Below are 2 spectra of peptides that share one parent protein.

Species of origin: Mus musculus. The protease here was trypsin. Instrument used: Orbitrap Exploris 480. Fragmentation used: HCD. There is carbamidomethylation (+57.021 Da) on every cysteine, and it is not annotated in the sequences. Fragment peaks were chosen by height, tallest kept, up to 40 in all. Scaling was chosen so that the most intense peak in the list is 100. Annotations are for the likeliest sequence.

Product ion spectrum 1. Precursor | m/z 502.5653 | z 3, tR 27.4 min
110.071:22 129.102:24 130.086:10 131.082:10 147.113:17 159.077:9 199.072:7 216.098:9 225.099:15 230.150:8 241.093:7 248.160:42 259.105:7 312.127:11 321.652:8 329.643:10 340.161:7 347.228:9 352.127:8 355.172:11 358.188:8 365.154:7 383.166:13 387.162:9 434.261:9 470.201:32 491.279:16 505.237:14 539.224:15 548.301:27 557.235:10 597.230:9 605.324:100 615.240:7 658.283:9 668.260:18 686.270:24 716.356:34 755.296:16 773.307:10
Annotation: y7 = 605.324 | y2 = 248.160 | y8-NH3 = 716.356 | b5 = 470.201 | y6 = 548.301 | b7 = 686.270 | y1-H2O = 129.102 | imm H = 110.071 | b7-H2O = 668.260 | y1 = 147.113 | b8-H2O = 755.296 | y5 = 491.279 | internal SH = 225.099 | b6-H2O = 539.224 | b4 = 383.166 | a4 = 355.172 | b6 = 557.235 | b8 = 773.307 | y1-NH3 = 130.086 | a2 = 131.082 | internal SQ = 216.098 | y4 = 434.261 | b2 = 159.077 | a7 = 658.283 | y3 = 347.228 | b8^2 = 387.162 | y2-H2O = 230.150 | y8-H2O^2 = 358.188 | internal GGGS = 259.105 | b4-H2O = 365.154
Candidate: ASSHSSQ(+0.98)SQGGGSVTK
Conf.: very high

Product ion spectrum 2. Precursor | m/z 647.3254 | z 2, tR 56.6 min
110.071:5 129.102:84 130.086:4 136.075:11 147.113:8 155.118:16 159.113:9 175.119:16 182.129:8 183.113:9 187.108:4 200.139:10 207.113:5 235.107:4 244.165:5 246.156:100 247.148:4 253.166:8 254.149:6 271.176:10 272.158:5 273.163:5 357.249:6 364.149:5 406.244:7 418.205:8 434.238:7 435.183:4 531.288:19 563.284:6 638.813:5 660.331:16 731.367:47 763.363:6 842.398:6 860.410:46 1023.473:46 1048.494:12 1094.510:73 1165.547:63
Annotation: y2 = 246.156 | y10 = 1094.510 | y11 = 1165.547 | y7 = 731.367 | y9 = 1023.473 | y8 = 860.410 | y5 = 531.288 | y1 = 175.119 | y6 = 660.331 | b10 = 1048.494 | imm Y = 136.075 | b2 = 200.139 | b3 = 271.176 | b2-NH3 = 183.113 | b2-H2O = 182.129 | y4 = 418.205 | b3-H2O = 253.166 | b4 = 434.238 | a4 = 406.244 | y8-H2O = 842.398 | b3-NH3 = 254.149 | b7 = 763.363 | b5 = 563.284 | precursor-NH3^2 = 638.813 | internal AY-CO = 207.113 | internal AYE = 364.149 | internal AY = 235.107
Candidate: KAAYEAELGDAR
Conf.: very high

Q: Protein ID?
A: Prelamin-A/C (Lmna, P48678).

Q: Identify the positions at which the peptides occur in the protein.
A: KAAYEAELGDAR (78-89), ASSHSSQSQGGGSVTK (402-417).

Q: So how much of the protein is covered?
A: Coverage 4% (28/665 residues).